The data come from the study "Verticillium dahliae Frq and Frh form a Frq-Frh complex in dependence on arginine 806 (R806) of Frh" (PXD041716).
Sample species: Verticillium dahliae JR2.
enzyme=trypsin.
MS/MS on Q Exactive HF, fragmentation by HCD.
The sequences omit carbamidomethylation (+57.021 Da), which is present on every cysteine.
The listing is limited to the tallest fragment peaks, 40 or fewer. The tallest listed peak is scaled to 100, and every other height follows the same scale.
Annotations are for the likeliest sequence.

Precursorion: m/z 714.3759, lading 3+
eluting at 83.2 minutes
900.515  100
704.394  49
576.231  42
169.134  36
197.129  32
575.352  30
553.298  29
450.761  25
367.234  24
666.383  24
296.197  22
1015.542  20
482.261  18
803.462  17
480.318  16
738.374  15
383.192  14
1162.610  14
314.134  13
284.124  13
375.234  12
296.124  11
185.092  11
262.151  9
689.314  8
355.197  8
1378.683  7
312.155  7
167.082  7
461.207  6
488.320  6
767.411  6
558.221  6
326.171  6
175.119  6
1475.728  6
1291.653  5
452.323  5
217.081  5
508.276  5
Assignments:
y1: 175.119
y2: 262.151
y3: 375.234
y4: 488.320
y5: 575.352
y6: 704.394
y7: 803.462
y8: 900.515
y8^2: 450.761
y9: 1015.542
y9^2: 508.276
y10: 1162.610
y11: 1291.653
y12: 1378.683
y13: 1475.728
y13^2: 738.374
b3: 284.124
b4: 383.192
b5: 482.261
b6: 553.298
b7: 666.383
a4: 355.197
PS-H2O internal: 167.082
PV-CO internal: 169.134
PS internal: 185.092
PV internal: 197.129
SE internal: 217.081
PSE-H2O internal: 296.124
PVV internal: 296.197
DPV internal: 312.155
PSE internal: 314.134
PVE internal: 326.171
PVVA internal: 367.234
PVVAL internal: 480.318
PSEFD internal: 576.231
ID: ADPVVALPSEFDPVESLLSR (confident, 99%)
Chemical formula: C96H153N23O32 | Precursor mass error: +0.3 ppm | Matched intensity: 95% | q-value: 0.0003 | Measured neutral mass: 2140.106 Da